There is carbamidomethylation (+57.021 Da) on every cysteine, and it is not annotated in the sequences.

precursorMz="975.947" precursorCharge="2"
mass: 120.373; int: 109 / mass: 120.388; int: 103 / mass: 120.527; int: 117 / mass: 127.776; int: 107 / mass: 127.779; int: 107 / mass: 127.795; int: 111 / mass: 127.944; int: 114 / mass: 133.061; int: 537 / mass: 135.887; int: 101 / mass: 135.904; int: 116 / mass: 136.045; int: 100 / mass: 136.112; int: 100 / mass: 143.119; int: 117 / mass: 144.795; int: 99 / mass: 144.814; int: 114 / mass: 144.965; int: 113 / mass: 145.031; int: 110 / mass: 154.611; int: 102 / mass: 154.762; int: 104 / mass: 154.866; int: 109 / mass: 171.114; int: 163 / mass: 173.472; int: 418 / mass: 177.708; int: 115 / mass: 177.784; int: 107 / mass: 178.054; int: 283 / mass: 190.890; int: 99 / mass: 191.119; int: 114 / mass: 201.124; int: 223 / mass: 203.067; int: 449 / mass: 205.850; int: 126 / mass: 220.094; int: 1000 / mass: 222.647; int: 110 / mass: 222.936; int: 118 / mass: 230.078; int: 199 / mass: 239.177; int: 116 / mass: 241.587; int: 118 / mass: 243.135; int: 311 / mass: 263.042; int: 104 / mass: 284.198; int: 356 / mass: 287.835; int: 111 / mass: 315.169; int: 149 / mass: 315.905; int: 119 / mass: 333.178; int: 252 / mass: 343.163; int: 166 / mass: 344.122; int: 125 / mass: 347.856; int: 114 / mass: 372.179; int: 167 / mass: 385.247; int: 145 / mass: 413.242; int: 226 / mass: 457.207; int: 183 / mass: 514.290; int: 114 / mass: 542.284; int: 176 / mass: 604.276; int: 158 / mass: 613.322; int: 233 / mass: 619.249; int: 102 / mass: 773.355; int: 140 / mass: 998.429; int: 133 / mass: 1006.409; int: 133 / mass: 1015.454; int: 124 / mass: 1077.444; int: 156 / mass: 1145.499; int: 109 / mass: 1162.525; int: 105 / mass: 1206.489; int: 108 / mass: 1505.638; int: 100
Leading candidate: GLLEEACNQFNDNLLSN
How sure: 0.99
Calculated monoisotopic mass: 1949.8789 Da | Intensity explained: 56% | Bond coverage: 12 of 16 | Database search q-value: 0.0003 | Observed mass: 1949.879 Da | Specificity: one end was not made by the enzyme | Residues whose order the peaks leave open: G1-L2, N8-Q9, N11-N13
Labelled peaks:
220.094: y2
133.061: y1
203.067: y2-NH3
284.198: b3
243.135: internal LE
333.178: y3
613.322: b6
413.242: b4
201.124: internal LS
230.078: internal ND
457.207: internal NDNL
542.284: b5
372.179: internal LEE
343.163: internal DNL
171.114: b2
315.169: y3-H2O
385.247: a4
773.355: b7
998.429: b9-NH3
344.122: internal NDN
1015.454: b9
143.119: a2
514.290: a5
1145.499: b10-NH3
1162.525: b10
1505.638: b13

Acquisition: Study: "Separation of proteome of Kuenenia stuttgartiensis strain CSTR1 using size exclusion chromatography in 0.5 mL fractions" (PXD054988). The biological material was derived from Candidatus Kuenenia stuttgartensis. Protease for the digest: trypsin. Instrument used: Orbitrap Fusion. Fragmentation used: HCD.